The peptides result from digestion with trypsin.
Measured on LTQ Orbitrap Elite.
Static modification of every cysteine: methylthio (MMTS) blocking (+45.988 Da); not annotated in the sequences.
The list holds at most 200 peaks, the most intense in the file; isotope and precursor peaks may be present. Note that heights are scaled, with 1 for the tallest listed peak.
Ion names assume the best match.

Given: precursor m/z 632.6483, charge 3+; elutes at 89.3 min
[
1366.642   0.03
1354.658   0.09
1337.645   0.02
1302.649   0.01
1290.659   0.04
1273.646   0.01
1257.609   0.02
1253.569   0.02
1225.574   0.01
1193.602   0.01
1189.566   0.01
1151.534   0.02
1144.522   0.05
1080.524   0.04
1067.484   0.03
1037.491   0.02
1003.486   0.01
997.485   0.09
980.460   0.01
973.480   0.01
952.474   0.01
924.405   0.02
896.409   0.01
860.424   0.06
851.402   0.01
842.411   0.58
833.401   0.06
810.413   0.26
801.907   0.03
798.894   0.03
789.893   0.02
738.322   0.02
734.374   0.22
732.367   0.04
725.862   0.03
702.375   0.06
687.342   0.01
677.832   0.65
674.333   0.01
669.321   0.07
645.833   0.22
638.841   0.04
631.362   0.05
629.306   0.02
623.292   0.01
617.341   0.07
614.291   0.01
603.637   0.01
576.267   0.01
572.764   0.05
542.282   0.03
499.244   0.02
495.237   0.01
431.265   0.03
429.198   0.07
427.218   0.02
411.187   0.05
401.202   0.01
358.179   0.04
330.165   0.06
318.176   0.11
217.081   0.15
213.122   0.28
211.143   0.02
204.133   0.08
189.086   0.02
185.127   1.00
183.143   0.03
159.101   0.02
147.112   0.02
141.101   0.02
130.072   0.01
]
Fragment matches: [(147.112, "y1"), (204.133, "y2"), (318.176, "y3"), (431.265, "y4"), (617.341, "y5"), (732.367, "y6"), (860.424, "y7"), (997.485, "y8"), (499.244, "y8^2"), (1144.522, "y9"), (572.764, "y9^2"), (1257.609, "y10"), (629.306, "y10^2"), (1354.658, "y11"), (677.832, "y11^2"), (734.374, "y12^2"), (798.894, "y13^2"), (842.411, "y14^2"), (213.122, "b2"), (429.198, "b4"), (542.282, "b5"), (980.460, "y8-17"), (1080.524, "y9-64"), (1193.602, "y10-64"), (1290.659, "y11-64"), (645.833, "y11-64^2"), (669.321, "y11-17^2"), (702.375, "y12-64^2"), (725.862, "y12-17^2"), (810.413, "y14-64^2"), (833.401, "y14-18^2"), (411.187, "b4-18"), (185.127, "a2"), (401.202, "a4"), (189.086, "internal SE-28"), (211.143, "internal LP"), (217.081, "internal SE"), (330.165, "internal SEL"), (358.179, "internal PIM[Oxidation]"), (427.218, "internal SELP"), (495.237, "internal PIM[Oxidation]H"), (738.322, "internal PIM[Oxidation]HQD")]
Interpretation: [Delta:H(2)C(2)]-SVSELPIM[Oxidation]HQDWLNGK
Probability: 80%
Alternative assignments: something unlisted, probability 20%
Observed mass: 1894.923 Da